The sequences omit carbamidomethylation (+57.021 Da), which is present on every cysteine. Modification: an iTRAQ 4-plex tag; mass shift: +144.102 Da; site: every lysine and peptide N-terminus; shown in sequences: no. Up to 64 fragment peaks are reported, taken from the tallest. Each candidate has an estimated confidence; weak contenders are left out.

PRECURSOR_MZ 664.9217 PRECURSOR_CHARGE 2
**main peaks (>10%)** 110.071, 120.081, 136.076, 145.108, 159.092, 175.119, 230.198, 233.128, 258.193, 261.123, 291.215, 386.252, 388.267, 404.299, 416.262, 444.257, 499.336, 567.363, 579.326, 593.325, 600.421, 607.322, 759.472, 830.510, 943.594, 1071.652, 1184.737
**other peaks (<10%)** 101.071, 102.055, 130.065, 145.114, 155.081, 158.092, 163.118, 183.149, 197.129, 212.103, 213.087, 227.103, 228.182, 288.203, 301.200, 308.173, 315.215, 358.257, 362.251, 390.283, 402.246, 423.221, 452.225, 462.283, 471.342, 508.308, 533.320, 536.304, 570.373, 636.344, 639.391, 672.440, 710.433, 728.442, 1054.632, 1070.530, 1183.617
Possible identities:
* LQLASAIVTLR | 99%
Precursor mass error: -1.6 ppm
Organism: Mus musculus
Stretches of unproven order: I7-T9
Ion assignments:
101.071  immonium Q
145.108  tag ion
158.092  y1-NH3
175.119  y1
230.198  a1
258.193  b1
288.203  y2
358.257  a2
386.252  b2
471.342  a3
499.336  b3
570.373  b4
639.391  b5-H2O
672.440  y6
710.433  b6-H2O
728.442  b6
759.472  y7
830.510  y8
943.594  y9
1054.632  y10-NH3
1071.652  y10

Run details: Sample source (organism): Mus musculus. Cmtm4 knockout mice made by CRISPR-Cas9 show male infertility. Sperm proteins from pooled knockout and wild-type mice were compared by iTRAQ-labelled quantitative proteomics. The protease here was trypsin. Which instrument? Q Exactive.